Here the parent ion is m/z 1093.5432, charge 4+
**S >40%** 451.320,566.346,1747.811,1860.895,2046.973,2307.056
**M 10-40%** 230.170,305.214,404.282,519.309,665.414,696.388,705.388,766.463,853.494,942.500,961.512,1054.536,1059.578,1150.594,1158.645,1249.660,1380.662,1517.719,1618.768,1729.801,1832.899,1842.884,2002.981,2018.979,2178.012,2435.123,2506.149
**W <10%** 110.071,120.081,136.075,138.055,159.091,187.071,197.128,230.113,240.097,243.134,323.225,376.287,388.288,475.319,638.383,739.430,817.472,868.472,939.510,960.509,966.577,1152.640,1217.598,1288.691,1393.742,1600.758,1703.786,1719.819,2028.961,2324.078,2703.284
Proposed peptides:
* (+304.21)-VAYTEADYYHTELWMEQALTQLEEGELSTVDK(+304.21) | high
PTMs: a TMTpro tag on the N-terminus and a TMTpro tag on K32 | Chemical formula: C183[13C]14H298N40[15N]4O65S | Calculated monoisotopic mass: 4370.1437 Da | Mass error: -0.0 ppm | Bond coverage: 25 of 31 | From protein: Prolyl 4-hydroxylase subunit alpha-1 (P4ha1, Q60715) | Protein's organism: Mus musculus | Observed mass: 4370.144 Da | Order not fixed by the main ion series: L19-E24, G25-E26
Assigned peaks: 110.071 imm H, 136.075 imm Y, 159.091 imm W, 187.071 internal-AD, 230.113 internal-TQ, 243.134 internal-EL, 305.214 whole tag, 376.287 a1+, 404.282 b1+, 451.320 y1+, 475.319 b2+, 566.346 y2+, 638.383 b3+, 665.414 y3+, 739.430 b4+, 766.463 y4+, 853.494 y5+, 868.472 b5+, 939.510 b6+, 960.509 y15-NH3++, 966.577 y6+, 1054.536 b7+, 1152.640 y8+, 1217.598 b8+, 1380.662 b9+, 1517.719 b10+, 1600.758 b11-H2O+, 1618.768 b11+, 1719.819 a12+, 1729.801 b12-H2O+, 1747.811 b12+, 1832.899 a13+, 1842.884 b13-H2O+, 1860.895 b13+, 2018.979 a14+, 2028.961 b14-H2O+, 2046.973 b14+, 2178.012 b15+, 2307.056 b16+, 2435.123 b17+, 2506.149 b18+

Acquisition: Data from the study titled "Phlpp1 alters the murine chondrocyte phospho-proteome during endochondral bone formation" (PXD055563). The specimen is from Mus musculus. Conditions of this sample: material: chondrocytes; extract: total protein (unenriched); fraction: 08. Enzymatic digestion was performed using trypsin. Mass spectrometer: Orbitrap Fusion Lumos.